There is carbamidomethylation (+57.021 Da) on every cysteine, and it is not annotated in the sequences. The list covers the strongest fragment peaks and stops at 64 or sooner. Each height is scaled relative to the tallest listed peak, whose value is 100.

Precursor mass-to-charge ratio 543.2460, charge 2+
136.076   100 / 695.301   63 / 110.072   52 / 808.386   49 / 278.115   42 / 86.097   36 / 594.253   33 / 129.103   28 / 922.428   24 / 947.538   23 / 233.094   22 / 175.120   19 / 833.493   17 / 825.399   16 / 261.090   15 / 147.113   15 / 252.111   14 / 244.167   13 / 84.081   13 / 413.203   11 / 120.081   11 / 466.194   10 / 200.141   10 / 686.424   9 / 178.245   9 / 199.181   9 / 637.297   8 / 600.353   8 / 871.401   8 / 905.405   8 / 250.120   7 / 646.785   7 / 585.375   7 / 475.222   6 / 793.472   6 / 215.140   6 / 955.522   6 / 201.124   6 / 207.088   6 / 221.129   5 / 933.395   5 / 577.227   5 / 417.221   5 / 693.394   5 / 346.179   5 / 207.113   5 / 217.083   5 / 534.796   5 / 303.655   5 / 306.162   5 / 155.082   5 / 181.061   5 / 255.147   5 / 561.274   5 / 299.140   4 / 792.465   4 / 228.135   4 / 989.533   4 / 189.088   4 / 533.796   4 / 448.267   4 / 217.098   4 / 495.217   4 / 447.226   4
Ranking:
- YNLTQCMR | 99%
Modified residues: only the fixed ones
Molecular formula: C44H72N14O14S2
Error: -1.8 ppm
Share of listed intensity explained: 51%
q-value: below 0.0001
Precursor neutral mass: 1084.477 Da
Order not fixed by the main ion series: none
Assignments: y1 = 175.120; y2 = 306.162; y3 = 466.194; y4 = 594.253; y5 = 695.301; y6 = 808.386; y7 = 922.428; b2 = 278.115; y4-NH3 = 577.227; y7-NH3 = 905.405; b2-NH3 = 261.090; b4-NH3 = 475.222; a2 = 250.120; int. NL-CO = 200.141; int. LT = 215.140; int. NL = 228.135; imm L/I = 86.097; imm Y = 136.076

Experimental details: The origin of the sample is Prevotella intermedia ATCC 25611 = DSM 20706. Recorded for this sample: strain: ATCC 25611. Proteolytic enzyme: trypsin. The spectra were recorded on Orbitrap Fusion Lumos.